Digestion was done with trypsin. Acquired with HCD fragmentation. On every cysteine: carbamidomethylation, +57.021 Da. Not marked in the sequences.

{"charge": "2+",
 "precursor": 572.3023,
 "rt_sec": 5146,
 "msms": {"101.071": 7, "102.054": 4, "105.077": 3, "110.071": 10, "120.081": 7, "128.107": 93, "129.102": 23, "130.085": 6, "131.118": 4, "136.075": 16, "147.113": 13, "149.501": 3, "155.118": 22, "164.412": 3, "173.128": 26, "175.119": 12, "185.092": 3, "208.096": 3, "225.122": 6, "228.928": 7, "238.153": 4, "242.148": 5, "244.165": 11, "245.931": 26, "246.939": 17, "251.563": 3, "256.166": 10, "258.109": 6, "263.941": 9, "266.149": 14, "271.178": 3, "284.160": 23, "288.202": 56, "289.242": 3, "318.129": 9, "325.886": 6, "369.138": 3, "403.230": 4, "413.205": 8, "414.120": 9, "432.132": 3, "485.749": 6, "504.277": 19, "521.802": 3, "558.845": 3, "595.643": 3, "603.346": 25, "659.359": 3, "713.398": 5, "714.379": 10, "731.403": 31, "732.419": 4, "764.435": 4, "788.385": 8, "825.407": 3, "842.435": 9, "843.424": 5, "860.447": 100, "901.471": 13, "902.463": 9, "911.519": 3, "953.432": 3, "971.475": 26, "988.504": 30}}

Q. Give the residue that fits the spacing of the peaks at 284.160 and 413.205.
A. A gap of 129.045 fits glutamate (E), residue mass 129.043.

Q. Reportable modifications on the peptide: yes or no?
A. Yes. What should be reported: acetylation on the N-terminus.

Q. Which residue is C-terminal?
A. R, arginine.

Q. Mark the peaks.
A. 101.07 immonium Q | 102.05 immonium E | 128.11 a1+ | 175.12 y1+ | 256.17 a2+ | 258.11 int(QE) | 266.15 b2-H2O+ | 271.18 y2-NH3+ | 284.16 b2+ | 288.20 y2+ | 403.23 y3+ | 413.21 b3+ | 485.75 y8-H2O++ | 504.28 y4+ | 603.35 y5+ | 713.40 y6-H2O+ | 714.38 y6-NH3+ | 731.40 y6+ | 842.44 y7-H2O+ | 843.42 y7-NH3+ | 860.45 y7+ | 971.48 y8-NH3+ | 988.50 y8+

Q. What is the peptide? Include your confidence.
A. [+42.0106]-LQEQVTDLR
Assignment confidence: 0.99

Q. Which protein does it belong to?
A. Nucleoprotein TPR (TPR, P12270), residues 700 to 708.